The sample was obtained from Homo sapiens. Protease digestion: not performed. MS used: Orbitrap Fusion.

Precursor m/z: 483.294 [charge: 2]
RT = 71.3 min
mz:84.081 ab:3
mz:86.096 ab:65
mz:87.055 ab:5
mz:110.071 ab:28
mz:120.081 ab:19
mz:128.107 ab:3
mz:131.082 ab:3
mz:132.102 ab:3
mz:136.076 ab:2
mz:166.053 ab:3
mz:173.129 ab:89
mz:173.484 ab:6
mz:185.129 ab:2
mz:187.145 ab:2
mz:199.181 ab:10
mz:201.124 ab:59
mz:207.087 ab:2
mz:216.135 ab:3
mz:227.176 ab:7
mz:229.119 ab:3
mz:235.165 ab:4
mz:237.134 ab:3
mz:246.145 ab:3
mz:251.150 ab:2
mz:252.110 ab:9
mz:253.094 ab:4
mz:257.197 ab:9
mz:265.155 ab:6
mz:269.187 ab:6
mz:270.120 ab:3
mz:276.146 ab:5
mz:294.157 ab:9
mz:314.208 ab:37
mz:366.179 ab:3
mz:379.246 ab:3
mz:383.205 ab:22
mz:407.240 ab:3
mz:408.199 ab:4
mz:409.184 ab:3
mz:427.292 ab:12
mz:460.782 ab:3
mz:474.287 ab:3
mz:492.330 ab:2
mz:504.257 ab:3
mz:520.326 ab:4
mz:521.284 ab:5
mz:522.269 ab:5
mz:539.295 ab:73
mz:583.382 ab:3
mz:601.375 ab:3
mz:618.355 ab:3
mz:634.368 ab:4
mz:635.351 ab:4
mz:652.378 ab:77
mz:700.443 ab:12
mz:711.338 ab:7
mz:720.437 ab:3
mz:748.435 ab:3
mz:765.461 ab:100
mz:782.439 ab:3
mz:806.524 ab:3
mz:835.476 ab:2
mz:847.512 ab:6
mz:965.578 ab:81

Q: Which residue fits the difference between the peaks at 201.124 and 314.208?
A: The residue mass of leucine or isoleucine (L/I) is 113.084, which matches the gap of 113.084.

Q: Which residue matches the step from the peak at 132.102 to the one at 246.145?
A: They sit 114.043 apart, and that matches asparagine (N) (residue mass 114.043).

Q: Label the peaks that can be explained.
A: 132.102 [y1 +I]; 246.145 [y2 +N]; 383.205 [y3 +H]; 539.295 [y5 +GV]; 652.378 [y6 +L]; 765.461 [y7 +L]; 201.124 [b2 +SL]; 314.208 [b3 +L]; 427.292 [b4 +L]; 583.382 [b6 +GV]; 720.437 [b7 +H]; 229.119 [y2-NH3]; 366.179 [y3-NH3]; 522.269 [y5-NH3]; 635.351 [y6-NH3]; 748.435 [y7-NH3]; 173.129 [a2]; 474.287 [precursor-H2O(2+)]; 965.578 [precursor]; 199.181 [LL-CO internal]; 227.176 [LL internal]; 237.134 [VH internal]; 252.110 [HN internal]; 294.157 [GVH internal]; 407.240 [LGVH internal]; 408.199 [GVHN internal]; 86.096 [imm. L/I]; 87.055 [imm. N]; 110.071 [imm. H]

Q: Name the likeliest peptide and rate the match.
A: {"SLLLGVHNI": 0.99}

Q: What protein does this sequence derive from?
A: Phosphatidylinositol 4-phosphate 5-kinase type-1 gamma (PIP5K1C, O60331), residues 318 to 326.